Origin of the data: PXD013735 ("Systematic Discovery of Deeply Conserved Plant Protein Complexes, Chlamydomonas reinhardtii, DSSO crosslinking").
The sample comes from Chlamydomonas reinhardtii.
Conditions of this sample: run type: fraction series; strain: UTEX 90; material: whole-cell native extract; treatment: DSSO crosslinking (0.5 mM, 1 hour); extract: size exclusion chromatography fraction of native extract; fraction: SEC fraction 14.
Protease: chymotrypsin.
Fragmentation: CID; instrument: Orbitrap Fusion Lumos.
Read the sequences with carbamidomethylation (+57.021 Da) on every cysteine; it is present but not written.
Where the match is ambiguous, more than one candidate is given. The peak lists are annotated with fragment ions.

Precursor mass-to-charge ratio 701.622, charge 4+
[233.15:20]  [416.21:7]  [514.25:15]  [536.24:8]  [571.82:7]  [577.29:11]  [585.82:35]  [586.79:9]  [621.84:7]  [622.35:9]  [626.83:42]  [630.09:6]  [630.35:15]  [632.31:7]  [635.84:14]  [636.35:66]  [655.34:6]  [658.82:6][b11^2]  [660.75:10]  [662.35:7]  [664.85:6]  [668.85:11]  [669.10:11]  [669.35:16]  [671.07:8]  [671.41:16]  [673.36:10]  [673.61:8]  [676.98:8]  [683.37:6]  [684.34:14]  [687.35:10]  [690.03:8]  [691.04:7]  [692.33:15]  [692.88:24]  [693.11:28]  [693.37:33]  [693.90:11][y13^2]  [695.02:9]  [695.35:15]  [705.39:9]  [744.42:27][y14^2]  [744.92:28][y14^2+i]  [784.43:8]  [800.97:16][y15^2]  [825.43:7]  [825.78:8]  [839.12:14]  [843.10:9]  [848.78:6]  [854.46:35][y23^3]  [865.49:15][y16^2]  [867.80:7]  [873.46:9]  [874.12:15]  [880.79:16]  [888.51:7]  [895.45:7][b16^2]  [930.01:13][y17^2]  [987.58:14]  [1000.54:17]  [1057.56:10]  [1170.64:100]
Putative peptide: NQSKEKTEEELTSTIAVERKAVAEL
ID confidence: fairly confident
Modified residues: none
Theoretical neutral mass: 2802.4611 Da
Cleavages seen: 7 of 24
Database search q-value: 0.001
From protein: Uncharacterized protein (CHLRE_06g278255v5, A0A2K3DPC8)
Order not fixed by the main ion series: N1-Q2, S3-E8, S13-A16, V17-L25